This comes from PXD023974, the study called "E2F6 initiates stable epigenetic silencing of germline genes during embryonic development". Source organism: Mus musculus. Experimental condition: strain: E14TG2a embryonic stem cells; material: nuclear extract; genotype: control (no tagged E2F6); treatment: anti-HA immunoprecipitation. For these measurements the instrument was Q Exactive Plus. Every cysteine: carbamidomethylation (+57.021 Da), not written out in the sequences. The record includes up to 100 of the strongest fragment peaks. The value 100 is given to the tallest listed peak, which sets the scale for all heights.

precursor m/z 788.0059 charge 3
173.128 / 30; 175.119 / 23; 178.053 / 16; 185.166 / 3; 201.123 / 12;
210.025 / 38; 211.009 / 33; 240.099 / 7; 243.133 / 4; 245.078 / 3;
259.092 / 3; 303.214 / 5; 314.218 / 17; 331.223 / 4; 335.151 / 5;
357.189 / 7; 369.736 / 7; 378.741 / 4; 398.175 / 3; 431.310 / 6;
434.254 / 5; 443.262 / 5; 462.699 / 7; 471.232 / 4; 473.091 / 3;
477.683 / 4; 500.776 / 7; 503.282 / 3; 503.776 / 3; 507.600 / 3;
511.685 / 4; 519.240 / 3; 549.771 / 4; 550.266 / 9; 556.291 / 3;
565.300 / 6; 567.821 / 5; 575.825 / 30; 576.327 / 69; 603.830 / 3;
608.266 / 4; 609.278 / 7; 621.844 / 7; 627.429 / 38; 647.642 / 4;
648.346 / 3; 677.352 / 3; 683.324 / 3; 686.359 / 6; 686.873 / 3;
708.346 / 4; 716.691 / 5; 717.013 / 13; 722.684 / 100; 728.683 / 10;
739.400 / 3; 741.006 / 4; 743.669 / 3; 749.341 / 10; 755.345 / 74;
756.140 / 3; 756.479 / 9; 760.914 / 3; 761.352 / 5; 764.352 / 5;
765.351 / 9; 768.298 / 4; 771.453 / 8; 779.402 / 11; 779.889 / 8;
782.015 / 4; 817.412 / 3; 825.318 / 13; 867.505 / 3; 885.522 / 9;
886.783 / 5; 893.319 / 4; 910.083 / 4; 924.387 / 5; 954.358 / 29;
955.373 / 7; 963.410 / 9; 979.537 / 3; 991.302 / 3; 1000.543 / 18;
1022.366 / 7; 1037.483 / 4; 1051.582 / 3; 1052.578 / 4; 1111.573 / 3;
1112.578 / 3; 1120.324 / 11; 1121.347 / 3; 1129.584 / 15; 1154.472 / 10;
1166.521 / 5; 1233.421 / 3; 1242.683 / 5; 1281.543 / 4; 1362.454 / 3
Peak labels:
- 175.12: y1 +R
- 303.21: y2 +K
- 431.31: y3 +K
- 627.43: y5 +PV
- 314.22: y5(2+)
- 756.48: y6 +E
- 378.74: y6(2+)
- 885.52: y7 +E
- 443.26: y7(2+)
- 1000.54: y8 +D
- 500.78: y8(2+)
- 1129.58: y9 +E
- 565.30: y9(2+)
- 1242.68: y10 +L
- 621.84: y10(2+)
- 686.36: y11(2+) +E
- 779.40: y13(2+) +GE
- 357.19: b3 +AER
- 471.23: b5 +GG
- 991.30: b9
- 1120.32: b10 +E
- 1233.42: b11 +L
- 1362.45: b12 +E
- 369.74: y6-H2O(2+)
- 867.51: y7-H2O
- 434.25: y7-H2O(2+)
- 1111.57: y9-H2O
- 1112.58: y9-NH3
- 556.29: y9-H2O(2+)
- 677.35: y11-H2O(2+)
- 893.32: b9-H3PO4
- 1022.37: b10-H3PO4
- 511.69: b10-H3PO4(2+)
- 755.35: precursor-H3PO4(3+)
- 782.02: precursor-H2O(3+)
Interpretation: AERGGS[+79.9663]S[+79.9663]GEELEDEEPVKKR [confident]
Mods: phosphorylation on S6 and phosphorylation on S7
Chemical formula: C89H150N28O43P2
Monoisotopic mass: 2360.9887 Da
Explained intensity: 35%
Bonds covered: 13 of 19
Protein: Hepatoma-derived growth factor-related protein 2 (Hdgfl2, Q3UMU9)
Location: 361-380
Protein's organism: Mus musculus
Precursor neutral mass: 2360.996 Da